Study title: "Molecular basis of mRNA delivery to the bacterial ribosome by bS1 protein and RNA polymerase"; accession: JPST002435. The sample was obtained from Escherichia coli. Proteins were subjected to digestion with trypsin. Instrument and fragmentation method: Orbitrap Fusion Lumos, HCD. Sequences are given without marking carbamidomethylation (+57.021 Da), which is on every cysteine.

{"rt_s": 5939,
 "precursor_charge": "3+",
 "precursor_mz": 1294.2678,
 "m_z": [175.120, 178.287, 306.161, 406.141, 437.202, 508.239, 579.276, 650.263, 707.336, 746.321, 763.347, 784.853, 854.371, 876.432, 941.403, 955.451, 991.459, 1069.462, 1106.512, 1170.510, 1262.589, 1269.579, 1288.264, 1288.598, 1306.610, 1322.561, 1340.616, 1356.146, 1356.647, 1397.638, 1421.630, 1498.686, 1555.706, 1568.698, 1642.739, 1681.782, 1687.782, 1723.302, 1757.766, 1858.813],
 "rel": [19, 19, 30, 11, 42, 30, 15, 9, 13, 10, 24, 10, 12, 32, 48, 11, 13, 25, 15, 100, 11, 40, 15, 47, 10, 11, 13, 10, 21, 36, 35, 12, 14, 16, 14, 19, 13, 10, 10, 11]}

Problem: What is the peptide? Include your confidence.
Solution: SGM(+15.99)NPFLLDSEDVFIDLLTDSGTGAVTQSM(+15.99)QAAMMR
ID confidence: 99%

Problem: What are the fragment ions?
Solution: 175.120 is y1 | 306.161 is y2 | 437.202 is y3 | 508.239 is y4 | 579.276 is y5 | 707.336 is y6 | 854.371 is y7 | 941.403 is y8 | 1069.462 is y9 | 1170.510 is y10 | 1269.579 is y11 | 1340.616 is y12 | 1397.638 is y13 | 1498.686 is y14 | 1555.706 is y15 | 1642.739 is y16 | 1757.766 is y17 | 1858.813 is y18 | 406.141 is b4 | 650.263 is b6 | 763.347 is b7 | 876.432 is b8 | 991.459 is b9 | 1322.561 is b12 | 1421.630 is b13 | 1568.698 is b14 | 1681.782 is b15 | 1106.512 is y10-64 | 746.321 is b7-17 | 1288.264 is parent-18^3+ | 1288.598 is parent-17^3+

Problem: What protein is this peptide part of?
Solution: Tryptophanase (tnaA, Q8XB34), residues 34 to 69.

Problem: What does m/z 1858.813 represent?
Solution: m/z 1858.813 is due to y18, that is, the last 18 residues (TDSGTGAVTQSMQAAMMR), charge 1+.

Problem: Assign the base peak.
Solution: m/z: 1170.510 | Ion: y10 | Description: the last 10 residues (TQSMQAAMMR), charge 1+

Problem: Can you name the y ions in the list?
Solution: y1, y2, y3, y4, y5, y6, y7, y8, y9, y10, y11, y12, y13, y14, y15, y16, y17 and y18.